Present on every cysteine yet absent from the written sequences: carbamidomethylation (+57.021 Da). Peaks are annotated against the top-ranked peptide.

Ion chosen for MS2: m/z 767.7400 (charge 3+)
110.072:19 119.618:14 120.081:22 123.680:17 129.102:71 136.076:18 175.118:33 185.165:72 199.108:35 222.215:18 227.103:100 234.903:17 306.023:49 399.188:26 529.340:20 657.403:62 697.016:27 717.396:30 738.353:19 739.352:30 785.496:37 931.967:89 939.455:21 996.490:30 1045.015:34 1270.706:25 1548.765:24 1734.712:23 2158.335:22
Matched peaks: 175.12 = y1, 529.34 = y4, 657.40 = y5, 785.50 = y6, 1270.71 = y10, 931.97 = y14++, 996.49 = y15++, 1045.02 = y16++, 697.02 = y16+++, 185.17 = a2, 199.11 = int(PE-CO), 227.10 = int(PE), 136.08 = Imm-Y
Possible sequences: {"IVPEWQDYDQEIKQLQIR": "90%"}
Mods: none | Elemental formula: C104H161N27O32 | Mass error: +7.8 ppm | Explained intensity: 58% | Bonds covered: 8 of 17 | Protein's organism: Homo sapiens | Measured neutral mass: 2300.198 Da | Order not fixed by the main ion series: I1-V2, W5-Y8, D9-I12, L15-I17

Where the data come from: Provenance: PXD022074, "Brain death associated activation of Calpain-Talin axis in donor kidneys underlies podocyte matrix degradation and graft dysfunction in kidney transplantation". This one is from Homo sapiens. The sample: run type: fraction series; material: kidney cortex biopsy, pooled; fraction: gel slice 06. The peptides result from digestion with trypsin. MS used: Q Exactive HF.